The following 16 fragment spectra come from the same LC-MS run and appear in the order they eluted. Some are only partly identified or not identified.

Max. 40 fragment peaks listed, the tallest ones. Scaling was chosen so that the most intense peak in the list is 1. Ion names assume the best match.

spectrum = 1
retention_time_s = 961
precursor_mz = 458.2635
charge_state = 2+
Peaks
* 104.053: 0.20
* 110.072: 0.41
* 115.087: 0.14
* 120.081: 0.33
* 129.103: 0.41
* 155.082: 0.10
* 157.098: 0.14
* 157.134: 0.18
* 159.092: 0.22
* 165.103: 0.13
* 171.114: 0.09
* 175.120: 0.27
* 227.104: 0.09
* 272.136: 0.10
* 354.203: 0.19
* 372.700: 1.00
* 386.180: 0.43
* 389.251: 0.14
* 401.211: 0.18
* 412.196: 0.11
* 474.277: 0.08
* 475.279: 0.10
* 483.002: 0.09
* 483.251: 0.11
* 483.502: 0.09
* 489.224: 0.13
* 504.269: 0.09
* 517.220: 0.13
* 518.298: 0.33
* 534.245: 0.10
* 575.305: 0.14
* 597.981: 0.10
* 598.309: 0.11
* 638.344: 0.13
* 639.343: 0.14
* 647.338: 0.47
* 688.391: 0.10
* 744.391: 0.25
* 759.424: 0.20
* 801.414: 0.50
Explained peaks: 504.269 = y4+, 575.305 = y5+ +A, 688.391 = y6+ +L, 759.424 = y7+ +A, 157.098 = b2+ +GV, 129.103 = a2+
Hits:
  GVALAVEEK, probability 90%
Mods: none | Matched intensity: 13%
Probably mixed in: LGPEEITR [z=2] - 171.114 = b2+, 175.120 = y1+, 389.251 = y3+, 518.298 = y4+, 647.338 = y5+, 744.391 = y6+, 801.414 = y7+

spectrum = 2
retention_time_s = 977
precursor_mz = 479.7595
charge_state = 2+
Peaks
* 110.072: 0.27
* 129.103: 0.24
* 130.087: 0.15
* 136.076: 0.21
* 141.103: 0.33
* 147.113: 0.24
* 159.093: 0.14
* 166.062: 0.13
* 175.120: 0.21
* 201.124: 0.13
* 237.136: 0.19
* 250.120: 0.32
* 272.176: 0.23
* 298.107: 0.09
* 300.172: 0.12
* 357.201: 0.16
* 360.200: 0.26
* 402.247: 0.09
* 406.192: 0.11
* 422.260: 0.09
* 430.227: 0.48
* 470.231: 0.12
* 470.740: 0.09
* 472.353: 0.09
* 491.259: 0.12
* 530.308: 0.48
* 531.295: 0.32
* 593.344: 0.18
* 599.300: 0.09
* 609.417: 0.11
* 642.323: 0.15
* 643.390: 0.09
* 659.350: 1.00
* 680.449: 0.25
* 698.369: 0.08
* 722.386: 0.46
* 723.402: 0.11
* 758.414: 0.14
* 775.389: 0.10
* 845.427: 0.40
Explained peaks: 175.120 = y1+ +R, 402.247 = y3+ +QV, 531.295 = y4+ +E, 659.350 = y5+ +Q, 845.427 = y6+ +W, 300.172 = b2+ +IW, 642.323 = y5-NH3+, 272.176 = a2+, 159.093 = imm. W
Hits:
  IWQEQVR, probability 90%
  EADLGIAGGR, probability 5%
Mods: none | Matched intensity: 31%
Probably mixed in: NYAHIVLK [z=2] - 147.113 = y1+, 472.353 = y4+, 599.300 = b5+, 680.449 = y6+, 698.369 = b6+

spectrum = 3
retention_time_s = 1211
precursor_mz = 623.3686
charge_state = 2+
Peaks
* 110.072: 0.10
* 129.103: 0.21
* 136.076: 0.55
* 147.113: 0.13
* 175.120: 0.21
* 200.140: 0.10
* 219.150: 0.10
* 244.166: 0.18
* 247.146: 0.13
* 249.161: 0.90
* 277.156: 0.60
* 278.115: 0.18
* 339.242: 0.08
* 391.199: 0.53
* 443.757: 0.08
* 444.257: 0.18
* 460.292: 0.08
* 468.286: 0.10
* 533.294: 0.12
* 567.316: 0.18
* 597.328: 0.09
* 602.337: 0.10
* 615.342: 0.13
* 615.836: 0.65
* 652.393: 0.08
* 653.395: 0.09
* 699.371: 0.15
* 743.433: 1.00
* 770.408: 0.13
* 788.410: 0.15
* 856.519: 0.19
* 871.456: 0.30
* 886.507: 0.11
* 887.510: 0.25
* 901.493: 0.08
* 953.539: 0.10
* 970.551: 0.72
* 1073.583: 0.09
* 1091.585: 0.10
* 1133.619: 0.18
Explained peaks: 175.120 = y1+ +R, 652.393 = y6+, 886.507 = y8+ +PH, 443.757 = y8++, 247.146 = b2+ +VF, 219.150 = a2+, 110.072 = imm. H
Hits:
  VFLPHHLGGLR, probability 90%
Mods: none | Matched intensity: 8%

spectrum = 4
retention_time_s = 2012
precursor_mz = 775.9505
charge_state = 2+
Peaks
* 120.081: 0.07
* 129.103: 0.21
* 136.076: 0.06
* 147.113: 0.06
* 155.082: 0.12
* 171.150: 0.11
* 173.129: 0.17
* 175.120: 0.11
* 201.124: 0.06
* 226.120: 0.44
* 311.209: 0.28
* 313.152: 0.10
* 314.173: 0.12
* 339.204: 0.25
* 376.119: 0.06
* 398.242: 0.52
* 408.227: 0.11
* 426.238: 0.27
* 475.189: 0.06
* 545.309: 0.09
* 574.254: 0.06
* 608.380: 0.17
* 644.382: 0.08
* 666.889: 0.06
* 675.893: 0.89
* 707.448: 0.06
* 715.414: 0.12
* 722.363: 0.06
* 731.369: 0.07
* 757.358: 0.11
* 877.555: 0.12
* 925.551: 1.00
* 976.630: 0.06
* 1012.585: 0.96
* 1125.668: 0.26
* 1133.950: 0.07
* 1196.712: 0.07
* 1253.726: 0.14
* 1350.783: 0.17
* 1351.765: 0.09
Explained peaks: 175.120 = y1+ +R, 545.309 = y4+ +EQL, 644.382 = y5+ +V, 715.414 = y6+ +A, 925.551 = y8+ +PL, 1012.585 = y9+ +S, 1125.668 = y10+ +I, 1196.712 = y11+ +A, 1253.726 = y12+ +G, 1350.783 = y13+ +P, 675.893 = y13++, 201.124 = b2+ +SI, 426.238 = b5+ +PGA, 666.889 = y13-H2O++, 408.227 = b5-H2O+, 173.129 = a2+, 398.242 = a5+, 155.082 = int. PG, 226.120 = int. PGA, 339.204 = int. IPGA
Hits:
  SIPGAISPLAVEQLR, probability 99%
Mods: none | Matched intensity: 75%

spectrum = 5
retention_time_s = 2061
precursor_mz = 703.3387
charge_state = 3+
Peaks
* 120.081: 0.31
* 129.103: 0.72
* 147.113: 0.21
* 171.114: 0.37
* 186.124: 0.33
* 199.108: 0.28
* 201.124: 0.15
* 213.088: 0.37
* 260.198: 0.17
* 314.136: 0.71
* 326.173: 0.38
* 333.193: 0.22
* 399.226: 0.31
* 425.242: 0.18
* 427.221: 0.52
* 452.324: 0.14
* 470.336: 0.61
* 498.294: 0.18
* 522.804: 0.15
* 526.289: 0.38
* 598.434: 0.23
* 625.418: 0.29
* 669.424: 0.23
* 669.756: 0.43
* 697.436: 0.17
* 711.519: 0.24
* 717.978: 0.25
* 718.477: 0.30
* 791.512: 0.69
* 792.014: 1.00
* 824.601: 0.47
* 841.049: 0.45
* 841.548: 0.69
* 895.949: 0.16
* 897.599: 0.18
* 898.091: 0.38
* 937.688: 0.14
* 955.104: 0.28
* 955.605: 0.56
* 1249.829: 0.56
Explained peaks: 895.949 = y15++, 120.081 = imm. F
Hits:
  EGMDALDRLQIFNSDNNR, probability 60%
Probably mixed in: TPDLVFGKPNTILLKPLLK [z=3] - 147.113 = y1+, 199.108 = b2+, 260.198 = y2+, 314.136 = b3+, 427.221 = b4+, 470.336 = y4+, 526.289 = b5+, 824.601 = y7+, 1249.829 = y11+

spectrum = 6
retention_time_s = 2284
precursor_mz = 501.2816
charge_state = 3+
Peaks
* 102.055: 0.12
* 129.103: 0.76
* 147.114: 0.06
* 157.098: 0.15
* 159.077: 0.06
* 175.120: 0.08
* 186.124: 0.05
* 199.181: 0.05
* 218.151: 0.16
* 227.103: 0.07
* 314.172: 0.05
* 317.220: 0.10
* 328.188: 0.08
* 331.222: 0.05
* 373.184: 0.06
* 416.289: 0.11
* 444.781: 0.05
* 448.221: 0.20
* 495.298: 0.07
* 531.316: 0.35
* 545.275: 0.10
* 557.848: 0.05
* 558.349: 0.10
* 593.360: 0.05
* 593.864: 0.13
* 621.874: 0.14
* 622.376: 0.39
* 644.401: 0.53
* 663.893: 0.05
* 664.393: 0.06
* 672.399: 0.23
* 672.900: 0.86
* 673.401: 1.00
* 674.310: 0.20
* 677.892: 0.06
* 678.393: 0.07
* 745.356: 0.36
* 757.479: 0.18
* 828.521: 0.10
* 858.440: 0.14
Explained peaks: 147.114 = y1+ +K, 218.151 = y2+ +A, 317.220 = y3+ +V, 416.289 = y4+ +V, 531.316 = y5+ +D, 644.401 = y6+ +L, 757.479 = y7+ +L, 828.521 = y8+ +A, 186.124 = b2+ +GK, 448.221 = b4+ +FD, 545.275 = b5+ +P, 745.356 = b7+ +EA, 373.184 = b7++, 858.440 = b8+ +L, 129.103 = y1-H2O+, 314.172 = int. EAL, 328.188 = int. LDV, 102.055 = imm. E
Hits:
  GKFDPEALLDVVAK, probability 99%
Mods: none | Matched intensity: 47%

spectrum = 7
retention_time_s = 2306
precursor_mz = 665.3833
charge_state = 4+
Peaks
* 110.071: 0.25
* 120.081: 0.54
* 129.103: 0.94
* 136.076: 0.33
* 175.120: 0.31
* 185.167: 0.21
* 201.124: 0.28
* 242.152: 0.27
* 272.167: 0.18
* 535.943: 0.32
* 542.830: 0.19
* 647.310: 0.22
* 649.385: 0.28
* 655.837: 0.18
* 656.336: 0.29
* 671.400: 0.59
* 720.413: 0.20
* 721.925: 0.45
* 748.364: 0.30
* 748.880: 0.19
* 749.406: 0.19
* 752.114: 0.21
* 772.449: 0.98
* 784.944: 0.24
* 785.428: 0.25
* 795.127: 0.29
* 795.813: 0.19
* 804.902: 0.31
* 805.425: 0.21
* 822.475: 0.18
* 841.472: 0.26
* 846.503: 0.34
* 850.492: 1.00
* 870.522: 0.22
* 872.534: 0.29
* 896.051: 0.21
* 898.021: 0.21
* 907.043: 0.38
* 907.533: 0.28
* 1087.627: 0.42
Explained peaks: 175.120 = y1+ +R, 671.400 = y12++, 721.925 = y13++ +T, 772.449 = y14++ +T, 850.492 = y16++ +GV, 907.043 = y17++ +L, 752.114 = y21+++, 795.127 = y22+++ +E, 649.385 = p-CH4SO++++, 242.152 = int. GAL
Hits:
  M[Oxidation]KELAEKLGVTTGALTVLVDRLER, probability 90%
Mods: oxidation on M1 | Matched intensity: 36%

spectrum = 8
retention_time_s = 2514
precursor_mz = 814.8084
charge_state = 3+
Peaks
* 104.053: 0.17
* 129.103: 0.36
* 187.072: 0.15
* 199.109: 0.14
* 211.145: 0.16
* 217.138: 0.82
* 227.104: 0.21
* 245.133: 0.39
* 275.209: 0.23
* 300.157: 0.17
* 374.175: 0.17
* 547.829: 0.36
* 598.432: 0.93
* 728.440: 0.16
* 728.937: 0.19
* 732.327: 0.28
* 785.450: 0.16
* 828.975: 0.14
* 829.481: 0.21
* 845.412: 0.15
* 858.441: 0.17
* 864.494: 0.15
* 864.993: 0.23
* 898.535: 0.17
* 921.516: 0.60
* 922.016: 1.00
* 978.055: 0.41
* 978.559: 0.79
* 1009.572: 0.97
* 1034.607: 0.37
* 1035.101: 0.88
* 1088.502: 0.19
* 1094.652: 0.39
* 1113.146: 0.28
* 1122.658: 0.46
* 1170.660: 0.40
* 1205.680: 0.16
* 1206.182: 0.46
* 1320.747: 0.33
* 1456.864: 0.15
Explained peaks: 785.450 = y7+, 898.535 = y8+ +I, 1094.652 = y10+ +PV, 547.829 = y10++, 1320.747 = y12+ +PE, 1009.572 = b9+, 1122.658 = b10+ +I, 829.481 = b15++, 129.103 = y1-H2O+, 1205.680 = y11-H2O+, 300.157 = int. EVA
Hits:
  RPVVLESLDIPEPVIEVAIEPK, probability 60%
Probably mixed in: MLETAGEIADGVLINASNPKDFEAAVPLIKK [z=4] - 245.133 = b2+, 275.209 = y2+, 374.175 = b3+, 598.432 = y5+, 732.327 = b7+, 845.412 = b8+, 1088.502 = b11+

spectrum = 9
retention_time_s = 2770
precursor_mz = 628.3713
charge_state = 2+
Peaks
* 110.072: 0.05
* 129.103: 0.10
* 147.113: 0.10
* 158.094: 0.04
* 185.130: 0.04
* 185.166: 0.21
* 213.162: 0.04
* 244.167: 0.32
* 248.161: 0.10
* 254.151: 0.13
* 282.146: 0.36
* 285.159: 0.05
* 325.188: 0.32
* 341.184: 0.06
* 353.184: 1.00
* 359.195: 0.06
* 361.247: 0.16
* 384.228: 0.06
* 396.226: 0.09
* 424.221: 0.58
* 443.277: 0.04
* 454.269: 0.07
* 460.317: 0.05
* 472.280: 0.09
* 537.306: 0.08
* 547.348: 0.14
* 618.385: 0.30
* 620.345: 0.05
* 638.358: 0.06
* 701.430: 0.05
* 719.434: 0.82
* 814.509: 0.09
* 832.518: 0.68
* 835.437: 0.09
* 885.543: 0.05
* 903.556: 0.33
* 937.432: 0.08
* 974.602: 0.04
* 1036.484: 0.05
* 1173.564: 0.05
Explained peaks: 147.113 = y1+ +K, 248.161 = y2+ +T, 361.247 = y3+ +L, 460.317 = y4+ +V, 547.348 = y5+ +S, 618.385 = y6+ +A, 719.434 = y7+ +T, 832.518 = y8+ +L, 903.556 = y9+ +A, 974.602 = y10+ +A, 282.146 = b3+ +[Gln->pyro-Glu]-QGL, 353.184 = b4+ +A, 424.221 = b5+ +A, 537.306 = b6+ +L, 638.358 = b7+ +T, 129.103 = y1-H2O+, 701.430 = y7-H2O+, 814.509 = y8-H2O+, 885.543 = y9-H2O+, 443.277 = y9-H2O++, 620.345 = b7-H2O+, 254.151 = a3+, 325.188 = a4+, 396.226 = a5+, 185.130 = int. LA, 185.166 = int. VL-CO, 213.162 = int. VL, 359.195 = int. TASV
Hits:
  [Gln->pyro-Glu]-QGLAALTASVLTK, probability 99%
Mods: cyclisation to pyroglutamate on the N-terminus | Matched intensity: 86%

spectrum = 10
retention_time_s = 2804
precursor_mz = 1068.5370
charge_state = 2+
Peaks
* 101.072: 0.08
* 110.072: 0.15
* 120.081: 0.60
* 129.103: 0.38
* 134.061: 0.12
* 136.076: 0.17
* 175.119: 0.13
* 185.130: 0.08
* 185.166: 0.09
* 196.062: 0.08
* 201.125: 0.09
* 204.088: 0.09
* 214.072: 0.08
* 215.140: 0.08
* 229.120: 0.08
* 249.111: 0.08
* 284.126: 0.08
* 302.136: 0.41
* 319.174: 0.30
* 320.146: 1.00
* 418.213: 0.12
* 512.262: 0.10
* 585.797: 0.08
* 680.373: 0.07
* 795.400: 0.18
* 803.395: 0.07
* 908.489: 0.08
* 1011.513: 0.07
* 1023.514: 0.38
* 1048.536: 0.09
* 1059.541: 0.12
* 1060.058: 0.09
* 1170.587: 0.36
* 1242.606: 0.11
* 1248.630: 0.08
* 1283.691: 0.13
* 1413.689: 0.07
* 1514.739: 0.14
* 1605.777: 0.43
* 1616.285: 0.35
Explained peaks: 175.119 = y1+ +R, 1048.536 = y9+, 1248.630 = y11+ +SL, 1605.777 = y14+ +PEM, 803.395 = y14++, 418.213 = b4+, 1059.541 = p-H2O++, 101.072 = imm. Q, 120.081 = imm. F
Hits:
  FAAQLPEMSLAQETLEAMR, probability 60%

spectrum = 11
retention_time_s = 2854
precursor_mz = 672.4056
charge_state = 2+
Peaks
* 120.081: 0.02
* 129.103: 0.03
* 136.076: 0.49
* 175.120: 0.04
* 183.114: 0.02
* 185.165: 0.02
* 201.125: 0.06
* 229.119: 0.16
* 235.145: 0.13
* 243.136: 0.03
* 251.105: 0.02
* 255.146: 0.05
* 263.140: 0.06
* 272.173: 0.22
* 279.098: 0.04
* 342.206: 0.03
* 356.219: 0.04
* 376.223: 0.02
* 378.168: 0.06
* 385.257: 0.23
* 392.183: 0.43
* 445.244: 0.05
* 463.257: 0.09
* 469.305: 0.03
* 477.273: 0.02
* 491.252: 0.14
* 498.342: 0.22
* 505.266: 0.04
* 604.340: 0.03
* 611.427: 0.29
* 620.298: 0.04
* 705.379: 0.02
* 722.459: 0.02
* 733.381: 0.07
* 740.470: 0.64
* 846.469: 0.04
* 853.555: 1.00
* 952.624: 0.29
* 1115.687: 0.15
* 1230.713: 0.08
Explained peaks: 175.120 = y1+ +R, 272.173 = y2+ +P, 385.257 = y3+ +L, 498.342 = y4+ +L, 611.427 = y5+ +I, 740.470 = y6+ +E, 853.555 = y7+ +I, 952.624 = y8+ +V, 1115.687 = y9+ +Y, 1230.713 = y10+ +D, 229.119 = b2+ +LD, 392.183 = b3+ +Y, 491.252 = b4+ +V, 604.340 = b5+ +I, 733.381 = b6+ +E, 846.469 = b7+ +I, 255.146 = y2-NH3+, 722.459 = y6-H2O+, 201.125 = a2+, 463.257 = a4+, 235.145 = int. YV-CO, 243.136 = int. IE, 251.105 = int. DY-CO, 263.140 = int. YV, 279.098 = int. DY, 342.206 = int. VIE, 356.219 = int. IEI, 376.223 = int. YVI, 378.168 = int. DYV, 469.305 = int. IEIL, 505.266 = int. YVIE, 136.076 = imm. Y
Hits:
  LDYVIEILLPR, probability 99%
Mods: none | Matched intensity: 96%

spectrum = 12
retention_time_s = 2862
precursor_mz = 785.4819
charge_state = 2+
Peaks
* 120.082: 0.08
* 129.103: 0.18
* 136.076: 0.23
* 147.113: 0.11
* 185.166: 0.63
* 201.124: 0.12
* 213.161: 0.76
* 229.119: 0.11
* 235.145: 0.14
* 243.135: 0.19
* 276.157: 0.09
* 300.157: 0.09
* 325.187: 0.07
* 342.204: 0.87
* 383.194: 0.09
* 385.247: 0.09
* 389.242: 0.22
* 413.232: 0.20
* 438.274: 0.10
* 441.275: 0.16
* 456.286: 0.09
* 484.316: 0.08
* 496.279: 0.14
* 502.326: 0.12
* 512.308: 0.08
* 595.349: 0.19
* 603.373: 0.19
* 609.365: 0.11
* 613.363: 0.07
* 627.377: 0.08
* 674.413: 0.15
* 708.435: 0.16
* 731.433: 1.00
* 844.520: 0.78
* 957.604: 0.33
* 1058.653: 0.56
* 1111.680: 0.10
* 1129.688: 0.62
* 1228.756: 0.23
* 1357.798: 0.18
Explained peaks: 147.113 = y1+ +K, 276.157 = y2+ +E, 389.242 = y3+ +L, 502.326 = y4+ +I, 603.373 = y5+ +T, 674.413 = y6+ +A, 731.433 = y7+ +G, 844.520 = y8+ +L, 957.604 = y9+ +L, 1058.653 = y10+ +T, 1129.688 = y11+ +A, 1228.756 = y12+ +V, 1357.798 = y13+ +E, 213.161 = b2+ +VL, 342.204 = b3+ +E, 441.275 = b4+ +V, 512.308 = b5+ +A, 613.363 = b6+ +T, 129.103 = y1-H2O+, 484.316 = y4-H2O+, 1111.680 = y11-H2O+, 595.349 = b6-H2O+, 708.435 = b7-H2O+, 185.166 = a2+, 201.124 = int. EV-CO, 229.119 = int. EV, 243.135 = int. LE, 300.157 = int. EVA, 385.247 = int. VATL
Hits:
  VLEVATLLGATILEK, probability 99%
Mods: none | Matched intensity: 86%

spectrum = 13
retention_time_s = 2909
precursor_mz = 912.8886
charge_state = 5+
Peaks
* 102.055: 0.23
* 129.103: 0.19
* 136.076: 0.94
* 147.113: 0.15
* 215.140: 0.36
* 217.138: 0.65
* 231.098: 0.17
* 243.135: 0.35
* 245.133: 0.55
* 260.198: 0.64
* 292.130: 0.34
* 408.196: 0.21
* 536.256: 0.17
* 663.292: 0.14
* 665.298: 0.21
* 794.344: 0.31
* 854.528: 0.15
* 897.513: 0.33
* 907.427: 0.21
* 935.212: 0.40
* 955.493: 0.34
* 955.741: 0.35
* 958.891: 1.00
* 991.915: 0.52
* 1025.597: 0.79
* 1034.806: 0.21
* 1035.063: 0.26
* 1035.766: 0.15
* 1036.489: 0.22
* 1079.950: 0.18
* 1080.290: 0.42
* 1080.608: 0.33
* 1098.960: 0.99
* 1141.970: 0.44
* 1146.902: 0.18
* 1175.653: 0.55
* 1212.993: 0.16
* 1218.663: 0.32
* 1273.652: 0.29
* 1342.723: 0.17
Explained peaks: 147.113 = y1+ +K, 260.198 = y2+ +I, 854.528 = y15++, 897.513 = y24+++, 935.212 = y25+++ +L, 958.891 = y26+++ +A, 991.915 = y27+++ +V, 1025.597 = y28+++ +T, 1079.950 = y29+++ +Y, 1098.960 = y30+++ +G, 1141.970 = y31+++ +E, 1175.653 = y32+++ +T, 1218.663 = y33+++ +E, 245.133 = b2+ +ML, 408.196 = b3+ +Y, 536.256 = b4+ +Q, 665.298 = b5+ +E, 794.344 = b6+ +E, 907.427 = b7+ +L, 129.103 = y1-H2O+, 217.138 = a2+, 215.140 = int. EL-CO, 231.098 = int. ET, 243.135 = int. EL, 292.130 = int. YQ, 102.055 = imm. E, 136.076 = imm. Y, 1080.290 = y29+++ iso1
Hits:
  MLYQEELETEGYTVALSDGREPILDVIDREKPLAVVLDIK, probability 90%
Mods: none | Matched intensity: 81%

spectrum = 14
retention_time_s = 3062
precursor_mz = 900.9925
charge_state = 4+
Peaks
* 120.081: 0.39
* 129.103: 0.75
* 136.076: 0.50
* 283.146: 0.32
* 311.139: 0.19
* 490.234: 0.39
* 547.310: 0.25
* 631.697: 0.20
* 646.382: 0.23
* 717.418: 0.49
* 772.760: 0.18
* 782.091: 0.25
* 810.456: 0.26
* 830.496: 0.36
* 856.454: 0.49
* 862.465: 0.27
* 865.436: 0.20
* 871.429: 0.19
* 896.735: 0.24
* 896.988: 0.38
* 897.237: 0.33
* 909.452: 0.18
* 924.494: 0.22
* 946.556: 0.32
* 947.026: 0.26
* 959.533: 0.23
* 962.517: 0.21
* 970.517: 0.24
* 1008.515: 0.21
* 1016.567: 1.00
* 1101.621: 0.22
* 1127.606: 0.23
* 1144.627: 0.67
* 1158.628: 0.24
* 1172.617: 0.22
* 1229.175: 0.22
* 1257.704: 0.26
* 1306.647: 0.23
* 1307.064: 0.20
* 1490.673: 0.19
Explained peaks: 547.310 = y5+, 646.382 = y6+ +V, 717.418 = y7+ +A, 830.496 = y8+ +I, 959.533 = y9+ +E, 1016.567 = y10+ +G, 1144.627 = y11+ +Q, 1257.704 = y12+ +L, 856.454 = b15++, 1172.617 = b20++, 782.091 = b20+++, 1229.175 = b21++ +L, 862.465 = b22+++ +Q, 924.494 = b24+++ +GE, 129.103 = y1-H2O+, 1127.606 = y11-NH3+, 120.081 = b2-H2O++, 896.735 = p-NH3++++, 136.076 = imm. Y, 896.988 = p-NH3++++ iso1, 897.237 = p-NH3++++ iso2
Hits:
  KQELLEVESGAERLEKVYELLQGEIAVASLEK, probability 90%
Mods: none | Matched intensity: 64%

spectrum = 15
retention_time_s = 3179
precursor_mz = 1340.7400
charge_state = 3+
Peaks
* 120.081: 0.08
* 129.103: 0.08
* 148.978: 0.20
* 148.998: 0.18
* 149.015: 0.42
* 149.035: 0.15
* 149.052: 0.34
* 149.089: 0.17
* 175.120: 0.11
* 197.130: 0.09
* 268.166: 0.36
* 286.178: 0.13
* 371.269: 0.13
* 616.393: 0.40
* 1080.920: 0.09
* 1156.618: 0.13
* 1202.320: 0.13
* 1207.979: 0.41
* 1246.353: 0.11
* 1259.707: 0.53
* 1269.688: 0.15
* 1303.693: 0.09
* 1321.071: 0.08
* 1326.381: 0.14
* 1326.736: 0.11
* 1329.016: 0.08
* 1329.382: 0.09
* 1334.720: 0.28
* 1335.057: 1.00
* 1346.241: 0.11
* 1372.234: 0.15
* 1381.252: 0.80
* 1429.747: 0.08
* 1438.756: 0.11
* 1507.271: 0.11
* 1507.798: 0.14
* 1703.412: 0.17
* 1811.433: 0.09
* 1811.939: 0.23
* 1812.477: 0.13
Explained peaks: 175.120 = y1+ +R, 616.393 = y5+, 1381.252 = y25++, 1438.756 = y26++ +D, 286.178 = b3+ +LTA, 1259.707 = b12+, 1372.234 = y25-H2O++, 1429.747 = y26-H2O++, 197.130 = b2-H2O+, 268.166 = b3-H2O+, 1334.720 = p-H2O+++, 1335.057 = p-NH3+++, 120.081 = imm. F
Hits:
  LTALPGVELLHDAPFGNEFAVRLPVSAFEVVDRLTAR, probability 60%

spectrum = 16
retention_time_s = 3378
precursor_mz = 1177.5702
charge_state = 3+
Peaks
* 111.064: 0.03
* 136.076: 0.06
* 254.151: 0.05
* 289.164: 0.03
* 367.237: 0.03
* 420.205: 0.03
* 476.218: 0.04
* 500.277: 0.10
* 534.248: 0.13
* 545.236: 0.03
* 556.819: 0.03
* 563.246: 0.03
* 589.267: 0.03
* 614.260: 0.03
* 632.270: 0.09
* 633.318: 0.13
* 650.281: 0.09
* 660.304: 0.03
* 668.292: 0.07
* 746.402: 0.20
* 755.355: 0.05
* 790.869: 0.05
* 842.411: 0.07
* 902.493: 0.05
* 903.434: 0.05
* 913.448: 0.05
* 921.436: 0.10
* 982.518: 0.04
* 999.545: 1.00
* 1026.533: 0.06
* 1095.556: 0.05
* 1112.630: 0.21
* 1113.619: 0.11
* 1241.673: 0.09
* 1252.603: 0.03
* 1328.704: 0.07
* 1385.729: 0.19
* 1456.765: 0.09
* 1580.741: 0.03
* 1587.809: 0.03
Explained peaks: 289.164 = y2+ +NR, 420.205 = y3+ +M, 534.248 = y4+ +N, 633.318 = y5+ +V, 746.402 = y6+ +I, 902.493 = y8+ +GV, 999.545 = y9+ +P, 500.277 = y9++, 1112.630 = y10+ +L, 556.819 = y10++, 1241.673 = y11+ +E, 1328.704 = y12+ +S, 1385.729 = y13+ +G, 1456.765 = y14+ +A, 1587.809 = y15+ +M, 668.292 = b7+, 921.436 = b10+ +PGV, 1252.603 = b13+ +SLM, 1580.741 = b16+ +QEA, 982.518 = y9-NH3+, 476.218 = b5-H2O+, 563.246 = b6-H2O+, 650.281 = b7-H2O+, 903.434 = b10-H2O+, 254.151 = int. PGV, 367.237 = int. LPGV, 136.076 = imm. Y
Hits:
  AFTSSSSPGVSLMQEAISYMAGSELPGVIVNMNR, probability 90%
Mods: none | Matched intensity: 81%

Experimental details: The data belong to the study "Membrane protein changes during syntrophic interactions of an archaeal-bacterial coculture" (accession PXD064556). The study's record names Nitratidesulfovibrio vulgaris str. Hildenborough and Methanococcus maripaludis S2. Experimental condition: material: whole cells; medium: CCMA medium, anaerobic, 37 °C; time: stationary phase. Proteins were proteolysed with trypsin. Acquisition: HCD on Orbitrap Exploris 480.